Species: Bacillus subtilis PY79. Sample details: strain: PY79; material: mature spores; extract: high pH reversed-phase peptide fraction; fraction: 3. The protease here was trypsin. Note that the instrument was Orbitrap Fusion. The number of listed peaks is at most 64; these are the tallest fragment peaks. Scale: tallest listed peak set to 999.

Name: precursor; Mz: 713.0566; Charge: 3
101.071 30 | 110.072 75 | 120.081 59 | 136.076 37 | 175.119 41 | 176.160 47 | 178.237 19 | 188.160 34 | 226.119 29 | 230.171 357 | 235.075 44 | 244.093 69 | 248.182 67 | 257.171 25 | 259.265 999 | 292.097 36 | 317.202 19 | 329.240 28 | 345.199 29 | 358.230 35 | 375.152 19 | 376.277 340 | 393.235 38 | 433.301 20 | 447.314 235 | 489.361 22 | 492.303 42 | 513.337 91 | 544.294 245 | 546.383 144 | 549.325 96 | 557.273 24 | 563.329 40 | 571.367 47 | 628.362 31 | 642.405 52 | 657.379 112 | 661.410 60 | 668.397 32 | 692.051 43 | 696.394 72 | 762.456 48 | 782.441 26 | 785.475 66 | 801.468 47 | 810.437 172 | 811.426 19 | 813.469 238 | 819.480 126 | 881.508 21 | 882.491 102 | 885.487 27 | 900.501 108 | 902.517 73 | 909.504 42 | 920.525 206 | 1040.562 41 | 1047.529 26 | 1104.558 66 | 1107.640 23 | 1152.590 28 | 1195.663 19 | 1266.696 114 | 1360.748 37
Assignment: (+229.16)-QADIGVSM(+15.99)GITGTDVAK(+229.16) (almost certain, 99%)
PTMs: a TMT 6/10/11-plex tag on the N-terminus, oxidation on M8 and a TMT 6/10/11-plex tag on K17 | Formula: C85[13C]8H159N21[15N]2O31S | Calculated mass: 2136.1502 Da | Mass error: -1.0 ppm | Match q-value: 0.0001 | Source protein: Calcium-transporting ATPase (yloB, O34431) | Taxon: Bacillus subtilis | Measured neutral mass: 2136.148 Da | Stretches of unproven order: A2-D3, G5-V6
Marked peaks:
101.071 30 = immonium Q | 110.072 75 = none | 120.081 59 = none | 136.076 37 = none | 175.119 41 = none | 176.160 47 = none | 178.237 19 = none | 188.160 34 = none | 226.119 29 = none | 230.171 357 = cleaved tag | 235.075 44 = SM(+15.99) internal | 244.093 69 = none | 248.182 67 = none | 257.171 25 = none | 259.265 999 = none | 292.097 36 = SM(+15.99)G internal | 317.202 19 = none | 329.240 28 = none | 345.199 29 = none | 358.230 35 = b1 | 375.152 19 = TGTD internal | 376.277 340 = y1 | 393.235 38 = none | 433.301 20 = none | 447.314 235 = y2 | 489.361 22 = none | 492.303 42 = none | 513.337 91 = none | 544.294 245 = b3 | 546.383 144 = y3 | 549.325 96 = none | 557.273 24 = none | 563.329 40 = none | 571.367 47 = none | 628.362 31 = none | 642.405 52 = none | 657.379 112 = b4 | 661.410 60 = y4 | 668.397 32 = none | 692.051 43 = none | 696.394 72 = b5-H2O | 762.456 48 = y5 | 782.441 26 = none | 785.475 66 = a6 | 801.468 47 = y6-H2O | 810.437 172 = none | 811.426 19 = none | 813.469 238 = b6 | 819.480 126 = y6 | 881.508 21 = none | 882.491 102 = b7-H2O | 885.487 27 = none | 900.501 108 = b7 | 902.517 73 = y7-H2O | 909.504 42 = none | 920.525 206 = y7 | 1040.562 41 = b9-CH4SO | 1047.529 26 = b8 | 1104.558 66 = b9 | 1107.640 23 = none | 1152.590 28 = none | 1195.663 19 = none | 1266.696 114 = none | 1360.748 37 = none